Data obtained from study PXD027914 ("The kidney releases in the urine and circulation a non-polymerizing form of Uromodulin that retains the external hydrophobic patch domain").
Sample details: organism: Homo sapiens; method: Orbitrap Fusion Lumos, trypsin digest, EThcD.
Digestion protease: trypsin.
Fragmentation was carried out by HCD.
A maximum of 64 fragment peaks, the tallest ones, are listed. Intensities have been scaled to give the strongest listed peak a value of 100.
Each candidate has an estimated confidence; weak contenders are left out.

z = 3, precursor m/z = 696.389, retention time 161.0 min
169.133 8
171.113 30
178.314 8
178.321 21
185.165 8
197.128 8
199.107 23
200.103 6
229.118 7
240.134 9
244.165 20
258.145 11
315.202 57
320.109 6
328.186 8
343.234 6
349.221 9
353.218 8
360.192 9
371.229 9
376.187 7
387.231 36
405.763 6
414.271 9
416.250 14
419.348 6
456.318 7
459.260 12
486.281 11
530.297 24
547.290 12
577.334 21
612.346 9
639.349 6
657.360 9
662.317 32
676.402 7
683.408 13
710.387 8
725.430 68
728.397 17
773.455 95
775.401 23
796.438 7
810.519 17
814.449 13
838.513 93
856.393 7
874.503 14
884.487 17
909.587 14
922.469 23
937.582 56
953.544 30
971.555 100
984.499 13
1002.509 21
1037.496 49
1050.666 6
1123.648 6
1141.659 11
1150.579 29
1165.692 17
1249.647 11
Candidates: {"LRDIGGLIVIDFIDMTPAK": "very high"}
Mods: none; Elemental formula: C95H159N23O27S; Monoisotopic mass: 2086.1496 Da; Matched intensity: 43%; Bonds covered: 11 of 18; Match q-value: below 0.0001; Neutral mass: 2086.145 Da; Residues whose order the peaks leave open: L1-G6, P17-K19
Interpreted peaks:
* 315.20 = y3
* 328.19 = int. VID
* 376.19 = int. IDF
* 416.25 = y4
* 547.29 = y5
* 612.35 = b6
* 662.32 = y6
* 725.43 = b7
* 775.40 = y7
* 810.52 = a8
* 838.51 = b8
* 909.59 = a9
* 922.47 = y8
* 937.58 = b9
* 1037.50 = y9
* 1050.67 = b10
* 1150.58 = y10
* 1165.69 = b11
* 1249.65 = y11
Likely co-fragmented peptide: LGSLLAQMMGLPTPVYVAPK/3 at m/z 696.05, with b2 171.11, y2 244.17, b3 258.15, b4 371.23, y4 414.27, y5 577.33, y6 676.40, b7 683.41, y7 773.46, b8 814.45, y8 874.50, y9 971.56, b10 1002.51, y11 1141.66